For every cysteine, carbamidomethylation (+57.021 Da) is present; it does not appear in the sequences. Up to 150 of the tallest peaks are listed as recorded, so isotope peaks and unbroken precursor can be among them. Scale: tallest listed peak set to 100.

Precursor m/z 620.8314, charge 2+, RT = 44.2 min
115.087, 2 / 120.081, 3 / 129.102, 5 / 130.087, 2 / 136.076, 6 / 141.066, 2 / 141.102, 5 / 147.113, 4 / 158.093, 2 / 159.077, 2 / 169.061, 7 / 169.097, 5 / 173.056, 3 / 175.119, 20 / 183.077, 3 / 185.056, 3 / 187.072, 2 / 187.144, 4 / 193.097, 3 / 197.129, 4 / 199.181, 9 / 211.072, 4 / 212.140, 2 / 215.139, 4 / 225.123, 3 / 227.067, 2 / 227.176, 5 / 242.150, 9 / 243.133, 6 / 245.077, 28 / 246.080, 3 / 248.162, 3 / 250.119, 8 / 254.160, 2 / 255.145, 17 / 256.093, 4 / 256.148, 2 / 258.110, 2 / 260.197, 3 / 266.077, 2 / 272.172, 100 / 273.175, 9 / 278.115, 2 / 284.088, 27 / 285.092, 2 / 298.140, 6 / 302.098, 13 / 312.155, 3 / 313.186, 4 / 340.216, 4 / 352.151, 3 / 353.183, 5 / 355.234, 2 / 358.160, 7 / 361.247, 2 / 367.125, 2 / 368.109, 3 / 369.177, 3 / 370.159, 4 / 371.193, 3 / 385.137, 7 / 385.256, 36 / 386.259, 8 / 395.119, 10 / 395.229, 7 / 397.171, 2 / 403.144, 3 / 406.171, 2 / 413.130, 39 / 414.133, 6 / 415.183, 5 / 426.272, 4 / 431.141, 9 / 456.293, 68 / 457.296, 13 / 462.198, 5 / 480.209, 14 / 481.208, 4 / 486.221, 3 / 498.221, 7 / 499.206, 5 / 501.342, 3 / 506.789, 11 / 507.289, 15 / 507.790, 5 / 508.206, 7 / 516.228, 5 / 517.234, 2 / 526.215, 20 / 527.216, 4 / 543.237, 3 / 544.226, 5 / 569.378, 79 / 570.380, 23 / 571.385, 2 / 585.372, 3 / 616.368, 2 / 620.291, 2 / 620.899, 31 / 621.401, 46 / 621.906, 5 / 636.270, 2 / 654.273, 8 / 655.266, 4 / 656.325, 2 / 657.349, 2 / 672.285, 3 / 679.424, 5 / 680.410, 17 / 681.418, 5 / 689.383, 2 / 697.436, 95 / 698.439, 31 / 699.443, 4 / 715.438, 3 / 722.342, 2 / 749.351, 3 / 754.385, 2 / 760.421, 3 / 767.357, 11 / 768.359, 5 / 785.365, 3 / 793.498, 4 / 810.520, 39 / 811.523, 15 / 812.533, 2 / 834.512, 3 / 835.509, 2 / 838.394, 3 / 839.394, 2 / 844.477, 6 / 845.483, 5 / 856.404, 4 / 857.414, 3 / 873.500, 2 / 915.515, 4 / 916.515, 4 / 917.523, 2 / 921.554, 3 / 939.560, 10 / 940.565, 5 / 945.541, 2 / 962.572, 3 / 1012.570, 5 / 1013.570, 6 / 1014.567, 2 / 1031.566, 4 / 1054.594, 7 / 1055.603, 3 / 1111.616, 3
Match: EGDELQLAIPR (very strong, 99%)
Theoretical neutral mass: 1239.6459 Da
Precursor mass error: +1.9 ppm
Bonds covered: 10 of 10
Species: Homo sapiens
Measured neutral mass: 1239.648 Da
Annotation: 158.093 = y1-NH3; 159.077 = a2; 169.061 = b2-H2O; 173.056 = internal-GD; 175.119 = y1; 187.072 = b2; 215.139 = internal-EL-CO; 225.123 = internal-EL-H2O; 227.067 = internal-DE-H2O; 242.150 = internal-LQ; 243.133 = internal-EL; 245.077 = internal-DE; 246.080 = internal-DE+i; 254.160 = y2-H2O; 255.145 = y2-NH3; 256.148 = y2-NH3+i; 272.172 = y2; 273.175 = y2+i; 284.088 = b3-H2O; 285.092 = b3-H2O+i; 302.098 = b3; 313.186 = internal-QLA; 353.183 = internal-ELQ-H2O; 355.234 = internal-LQL; 358.160 = internal-DEL; 371.193 = internal-ELQ; 385.256 = y3; 386.259 = y3+i; 403.144 = a4; 413.130 = b4-H2O; 414.133 = b4-H2O+i; 415.183 = internal-GDEL; 426.272 = internal-LQLA; 431.141 = b4; 456.293 = y4; 457.296 = y4+i; 486.221 = internal-DELQ; 516.228 = a5; 517.234 = a5+i; 526.215 = b5-H2O; 527.216 = b5-H2O+i; 544.226 = b5; 569.378 = y5; 570.380 = y5+i; 571.385 = y5+2i; 654.273 = b6-H2O; 672.285 = b6; 680.410 = y6-NH3; 681.418 = y6-NH3+i; 697.436 = y6; 698.439 = y6+i; 699.443 = y6+2i; 767.357 = b7-H2O; 768.359 = b7-H2O+i; 785.365 = b7; 793.498 = y7-NH3; 810.520 = y7; 811.523 = y7+i; 812.533 = y7+2i; 838.394 = b8-H2O; 839.394 = b8-H2O+i; 856.404 = b8; 857.414 = b8+i; 921.554 = y8-H2O; 939.560 = y8; 940.565 = y8+i; 1054.594 = y9; 1055.603 = y9+i; 1111.616 = y10

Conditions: Sample source (organism): Homo sapiens. Fragmentation technique: HCD.